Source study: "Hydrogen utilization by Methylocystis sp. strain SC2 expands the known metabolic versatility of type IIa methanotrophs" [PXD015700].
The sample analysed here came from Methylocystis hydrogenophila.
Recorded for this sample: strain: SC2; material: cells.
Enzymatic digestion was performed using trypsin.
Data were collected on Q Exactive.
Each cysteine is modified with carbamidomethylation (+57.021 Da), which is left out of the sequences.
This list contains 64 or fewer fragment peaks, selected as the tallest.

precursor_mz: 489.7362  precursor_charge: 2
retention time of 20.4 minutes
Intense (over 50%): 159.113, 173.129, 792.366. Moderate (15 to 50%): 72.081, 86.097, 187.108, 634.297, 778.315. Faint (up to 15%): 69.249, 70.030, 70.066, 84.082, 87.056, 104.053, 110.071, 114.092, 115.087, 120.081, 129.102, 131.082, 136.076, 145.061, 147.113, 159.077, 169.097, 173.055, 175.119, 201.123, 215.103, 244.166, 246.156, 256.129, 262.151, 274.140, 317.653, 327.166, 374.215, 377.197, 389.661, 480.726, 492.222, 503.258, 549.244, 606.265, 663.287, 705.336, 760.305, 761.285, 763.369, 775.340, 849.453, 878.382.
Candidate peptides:
#1 SVSAMEQAR, very high, 99%
Chemical formula: C38H67N13O15S
Monoisotopic mass: 977.4600 Da
Precursor mass error: -2.2 ppm
Intensity explained: 56%
Stretches of unproven order: S1-V2
Fragment ions:
* 72.081 = Imm-V
* 104.053 = Imm-M
* 131.082 = SA-CO internal
* 159.077 = SA internal
* 159.113 = a2
* 169.097 = b2-H2O
* 175.119 = y1
* 187.108 = b2
* 246.156 = y2
* 256.129 = b3-H2O
* 274.140 = b3
* 317.653 = y5++
* 327.166 = b4-H2O
* 374.215 = y3
* 503.258 = y4
* 634.297 = y5
* 705.336 = y6
* 775.340 = y7-NH3
* 792.366 = y7